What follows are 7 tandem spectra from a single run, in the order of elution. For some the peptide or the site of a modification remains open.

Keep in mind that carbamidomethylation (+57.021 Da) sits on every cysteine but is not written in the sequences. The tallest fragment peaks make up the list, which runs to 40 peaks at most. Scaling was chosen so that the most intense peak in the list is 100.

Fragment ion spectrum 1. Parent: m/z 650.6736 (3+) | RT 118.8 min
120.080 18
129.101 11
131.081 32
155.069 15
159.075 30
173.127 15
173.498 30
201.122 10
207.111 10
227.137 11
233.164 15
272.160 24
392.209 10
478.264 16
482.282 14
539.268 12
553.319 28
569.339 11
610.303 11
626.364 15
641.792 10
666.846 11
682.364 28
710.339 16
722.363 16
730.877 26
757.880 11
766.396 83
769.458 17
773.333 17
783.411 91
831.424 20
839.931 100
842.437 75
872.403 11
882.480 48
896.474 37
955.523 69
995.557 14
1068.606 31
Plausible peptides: not identified

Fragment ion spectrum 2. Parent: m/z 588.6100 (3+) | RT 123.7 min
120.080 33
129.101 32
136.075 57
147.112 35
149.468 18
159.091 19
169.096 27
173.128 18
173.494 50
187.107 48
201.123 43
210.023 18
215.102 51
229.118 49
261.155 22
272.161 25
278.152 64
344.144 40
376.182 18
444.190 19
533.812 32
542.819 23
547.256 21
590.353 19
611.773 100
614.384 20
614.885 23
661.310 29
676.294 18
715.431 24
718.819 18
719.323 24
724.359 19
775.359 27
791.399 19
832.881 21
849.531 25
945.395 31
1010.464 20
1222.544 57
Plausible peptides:
  VDIDVPDVNVEGPDMK and a sodium ion in place of a proton (+21.982 Da), position not fixed by the fragments (fairly high, 90%)
Labelled peaks: 611.773: y11 2+, 278.152: y2, 1222.544: y11, 215.102: b2, 187.107: a2, 344.144: internal DID, 147.112: y1, 129.101: y1-H2O, 661.310: y12 2+, 775.359: y7, 719.323: y13 2+ isotope, 832.881: y15 2+, 547.256: y5, 676.294: y6, 718.819: y13 2+

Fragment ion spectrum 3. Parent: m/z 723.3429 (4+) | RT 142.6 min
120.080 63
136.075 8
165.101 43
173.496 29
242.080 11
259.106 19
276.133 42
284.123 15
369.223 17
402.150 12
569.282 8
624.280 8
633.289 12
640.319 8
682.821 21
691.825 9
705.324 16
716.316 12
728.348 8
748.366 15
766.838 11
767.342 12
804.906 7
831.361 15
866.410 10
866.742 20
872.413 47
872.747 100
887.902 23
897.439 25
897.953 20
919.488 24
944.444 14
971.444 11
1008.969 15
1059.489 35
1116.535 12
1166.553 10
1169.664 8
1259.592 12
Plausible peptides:
  FQPGETLTEILETPATNEQEAEHQR and a sodium ion in place of a proton (+21.982 Da), position not fixed by the fragments (low, 40%)
Labelled peaks: 872.747: y23 3+ isotope, 120.080: imm(F), 872.413: y23 3+, 276.133: b2, 1059.489: y18 2+, 887.902: y15 2+, 259.106: b2-NH3, 705.324: y12 2+, 831.361: y14 2+, 1008.969: y17 2+, 284.123: internal PGE, 944.444: y16 2+, 1259.592: y22 2+, 1166.553: y20 2+, 640.319: y5, 569.282: y4

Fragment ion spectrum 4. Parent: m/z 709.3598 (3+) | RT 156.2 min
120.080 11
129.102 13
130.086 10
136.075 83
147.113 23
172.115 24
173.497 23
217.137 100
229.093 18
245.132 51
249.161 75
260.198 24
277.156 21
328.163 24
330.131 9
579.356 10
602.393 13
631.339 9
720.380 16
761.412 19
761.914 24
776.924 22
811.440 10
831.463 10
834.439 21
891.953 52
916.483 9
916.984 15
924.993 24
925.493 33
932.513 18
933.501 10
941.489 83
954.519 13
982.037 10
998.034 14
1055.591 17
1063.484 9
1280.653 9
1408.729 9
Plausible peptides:
  MLVDDIGDVTITNDGATILK plus a sodium ion in place of a proton (+21.982 Da), site not determined (fairly high, 90%)
Labelled peaks: 217.137: a2, 941.489: y18 2+, 891.953: y17 2+, 245.132: b2, 260.198: y2, 147.113: y1, 776.924: y15 2+, 834.439: y16 2+, 932.513: y9, 720.380: y14 2+, 998.034: y19 2+, 602.393: y6, 129.102: y1-H2O, 130.086: y1-NH3, 831.463: y8, 1063.484: b10-H2O, 330.131: internal VDD

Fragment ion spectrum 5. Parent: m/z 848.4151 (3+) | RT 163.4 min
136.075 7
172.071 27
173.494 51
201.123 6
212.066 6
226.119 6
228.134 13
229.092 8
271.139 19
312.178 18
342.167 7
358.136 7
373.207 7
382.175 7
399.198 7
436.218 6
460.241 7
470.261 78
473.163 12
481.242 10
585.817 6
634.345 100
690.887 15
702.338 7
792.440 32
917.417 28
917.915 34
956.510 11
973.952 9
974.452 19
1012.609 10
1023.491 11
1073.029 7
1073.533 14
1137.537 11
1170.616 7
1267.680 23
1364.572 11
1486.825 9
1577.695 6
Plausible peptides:
  GNVQVVIPFLTESYSSSQDPPEK and a sodium ion in place of a proton (+21.982 Da), position not fixed by the fragments (low, 40%)
Labelled peaks: 470.261: y4, 917.915: y16 2+ isotope, 917.417: y16 2+, 172.071: b2, 974.452: y9, 271.139: b3, 1073.533: y19 2+ isotope, 1023.491: y18 2+, 481.242: b5-NH3, 973.952: y17 2+, 382.175: b4-NH3, 1073.029: y19 2+, 373.207: y3, 136.075: imm(Y), 399.198: b4

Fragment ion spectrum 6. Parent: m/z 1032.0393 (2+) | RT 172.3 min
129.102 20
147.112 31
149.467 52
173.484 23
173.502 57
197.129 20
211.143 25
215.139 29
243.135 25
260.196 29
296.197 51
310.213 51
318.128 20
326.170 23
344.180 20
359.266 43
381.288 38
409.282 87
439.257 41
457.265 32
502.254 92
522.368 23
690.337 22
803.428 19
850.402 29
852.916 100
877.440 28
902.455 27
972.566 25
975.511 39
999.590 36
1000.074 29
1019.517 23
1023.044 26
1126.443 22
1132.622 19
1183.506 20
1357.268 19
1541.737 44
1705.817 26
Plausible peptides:
  LPVVIGGLLDVDCSEDVIK + a sodium ion in place of a proton (+21.982 Da) (site open) (fairly high, 90%)
Labelled peaks: 409.282: b4, 296.197: internal PVV, 310.213: b3, 1541.737: y14, 359.266: y3, 975.511: y18 2+, 381.288: a4, 999.590: b10, 457.265: y4-NH3, 147.112: y1, 850.402: y7, 260.196: y2, 877.440: y16 2+, 1023.044: parent-H2O 2+, 211.143: b2, 522.368: b5, 1183.506: y10-H2O, 129.102: y1-H2O

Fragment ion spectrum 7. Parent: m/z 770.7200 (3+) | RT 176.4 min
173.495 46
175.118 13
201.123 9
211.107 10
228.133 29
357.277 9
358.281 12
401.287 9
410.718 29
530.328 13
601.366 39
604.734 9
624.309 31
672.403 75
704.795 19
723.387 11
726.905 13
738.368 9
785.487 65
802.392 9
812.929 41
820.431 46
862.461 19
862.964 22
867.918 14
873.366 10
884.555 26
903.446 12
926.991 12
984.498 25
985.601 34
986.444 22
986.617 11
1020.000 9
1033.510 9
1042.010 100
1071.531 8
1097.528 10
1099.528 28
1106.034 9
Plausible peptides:
  VQDDEVGDGTTSVTVLAAELLR plus a sodium ion in place of a proton (+21.982 Da), site not determined (fairly high, 90%)
Labelled peaks: 1042.010: y20 2+, 672.403: y6, 785.487: y7, 812.929: y16 2+, 601.366: y5, 985.601: y9, 228.133: b2, 884.555: y8, 984.498: y19 2+, 862.964: y17 2+ isotope, 862.461: y17 2+, 175.118: y1, 530.328: y4, 926.991: y18 2+, 211.107: b2-NH3, 1097.528: y21-NH3 2+, 401.287: y3, 1106.034: y21 2+, 201.123: internal VT

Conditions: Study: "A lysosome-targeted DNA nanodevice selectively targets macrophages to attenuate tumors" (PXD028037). The biological material was derived from Mus musculus. The proteins had been digested by trypsin. For these measurements the instrument was Orbitrap Fusion Lumos and fragmentation was done by HCD.